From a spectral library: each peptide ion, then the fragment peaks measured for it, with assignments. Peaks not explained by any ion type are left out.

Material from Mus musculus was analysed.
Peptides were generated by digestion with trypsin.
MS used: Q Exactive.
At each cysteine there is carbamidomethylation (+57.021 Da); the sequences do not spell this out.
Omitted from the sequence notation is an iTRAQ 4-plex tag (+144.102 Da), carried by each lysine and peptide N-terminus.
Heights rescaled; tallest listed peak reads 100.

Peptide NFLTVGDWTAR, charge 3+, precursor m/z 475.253
<peak mz="120.081" i="15"/> (imm. F)
<peak mz="145.108" i="15"/> (tag ion)
<peak mz="158.092" i="15"/> (y1-NH3)
<peak mz="159.092" i="51"/> (imm. W)
<peak mz="175.119" i="70"/> (y1)
<peak mz="215.139" i="12"/> (int. LT)
<peak mz="229.130" i="9"/> (y2-NH3)
<peak mz="246.156" i="20"/> (y2)
<peak mz="258.632" i="16"/> (y4-NH3²⁺)
<peak mz="259.152" i="45"/> (b1)
<peak mz="330.177" i="11"/> (y3-NH3)
<peak mz="347.203" i="50"/> (y3)
<peak mz="378.225" i="16"/> (a2)
<peak mz="406.220" i="88"/> (b2)
<peak mz="458.200" i="8"/> (int. VGDW)
<peak mz="491.310" i="21"/> (a3)
<peak mz="519.305" i="54"/> (b3)
<peak mz="533.283" i="92"/> (y4)
<peak mz="602.342" i="100"/> (b4-H2O)
<peak mz="620.352" i="16"/> (b4)
<peak mz="648.310" i="22"/> (y5)
<peak mz="687.321" i="9"/> (y6-H2O)
<peak mz="705.331" i="97"/> (y6)
<peak mz="804.400" i="19"/> (y7)
Posterior probability: 99%

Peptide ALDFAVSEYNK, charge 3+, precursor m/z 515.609
<peak mz="120.081" i="20"/> (imm. F)
<peak mz="136.076" i="38"/> (imm. Y)
<peak mz="145.108" i="39"/> (tag ion)
<peak mz="216.146" i="13"/> (b1)
<peak mz="291.215" i="70"/> (y1)
<peak mz="329.231" i="13"/> (b2)
<peak mz="388.232" i="15"/> (y2-NH3)
<peak mz="405.258" i="58"/> (y2)
<peak mz="444.258" i="98"/> (b3)
<peak mz="563.332" i="16"/> (a4)
<peak mz="568.322" i="61"/> (y3)
<peak mz="591.327" i="86"/> (b4)
<peak mz="662.364" i="100"/> (b5)
<peak mz="697.364" i="14"/> (y4)
<peak mz="784.396" i="35"/> (y5)
Posterior probability: 99%

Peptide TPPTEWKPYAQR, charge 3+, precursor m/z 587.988
<peak mz="145.108" i="57"/> (tag ion)
<peak mz="171.113" i="19"/> (int. PT-CO)
<peak mz="175.119" i="37"/> (y1)
<peak mz="199.108" i="11"/> (int. PT)
<peak mz="218.162" i="65"/> (a1)
<peak mz="246.157" i="29"/> (b1)
<peak mz="425.203" i="16"/> (int. PPTE)
<peak mz="453.768" i="10"/> (y6²⁺)
<peak mz="546.807" i="25"/> (y7²⁺)
<peak mz="617.303" i="10"/> (y5-NH3)
<peak mz="634.331" i="100"/> (y5)
<peak mz="661.853" i="22"/> (y9²⁺)
<peak mz="710.379" i="79"/> (y10²⁺)
<peak mz="750.392" i="11"/> (y11-NH3²⁺)
<peak mz="758.905" i="72"/> (y11²⁺)
<peak mz="786.427" i="18"/> (int. PTEWK)
<peak mz="883.479" i="14"/> (int. PPTEWK)
<peak mz="906.528" i="17"/> (y6)
<peak mz="1092.608" i="18"/> (y7)
<peak mz="1221.647" i="9"/> (y8)
<peak mz="1322.697" i="13"/> (y9)
<peak mz="1419.749" i="28"/> (y10)
Posterior probability: 99%

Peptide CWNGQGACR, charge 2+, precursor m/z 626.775
<peak mz="133.043" i="10"/> (imm. C(cam))
<peak mz="145.109" i="100"/> (tag ion)
<peak mz="158.092" i="13"/> (y1-NH3)
<peak mz="175.119" i="65"/> (y1)
<peak mz="277.144" i="50"/> (a1)
<peak mz="305.140" i="56"/> (b1)
<peak mz="318.123" i="26"/> (y2-NH3)
<peak mz="463.207" i="11"/> (y4)
<peak mz="605.261" i="12"/> (b3)
<peak mz="631.262" i="10"/> (y6-NH3)
<peak mz="648.289" i="30"/> (y6)
<peak mz="662.285" i="9"/> (b4)
<peak mz="745.306" i="17"/> (y7-NH3)
<peak mz="762.330" i="36"/> (y7)
<peak mz="847.370" i="10"/> (b6)
<peak mz="948.409" i="67"/> (y8)
Posterior probability: 99%

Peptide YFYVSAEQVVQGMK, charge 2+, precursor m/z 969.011
<peak mz="120.081" i="14"/> (imm. F)
<peak mz="136.075" i="19"/> (imm. Y)
<peak mz="145.109" i="69"/> (tag ion)
<peak mz="280.179" i="19"/> (a1)
<peak mz="285.155" i="11"/> (int. VQG)
<peak mz="291.214" i="92"/> (y1)
<peak mz="308.173" i="74"/> (b1)
<peak mz="329.146" i="13"/> (int. AEQ)
<peak mz="422.257" i="27"/> (y2)
<peak mz="455.241" i="48"/> (b2)
<peak mz="479.278" i="58"/> (y3)
<peak mz="589.327" i="17"/> (y4-H2O)
<peak mz="590.310" i="100"/> (a3)
<peak mz="607.338" i="24"/> (y4)
<peak mz="618.305" i="81"/> (b3)
<peak mz="706.402" i="37"/> (y5)
<peak mz="717.374" i="26"/> (b4)
<peak mz="786.396" i="16"/> (b5-H2O)
<peak mz="804.408" i="11"/> (b5)
<peak mz="805.472" i="18"/> (y6)
<peak mz="933.538" i="12"/> (y7)
<peak mz="1220.644" i="12"/> (y10)
Posterior probability: 99%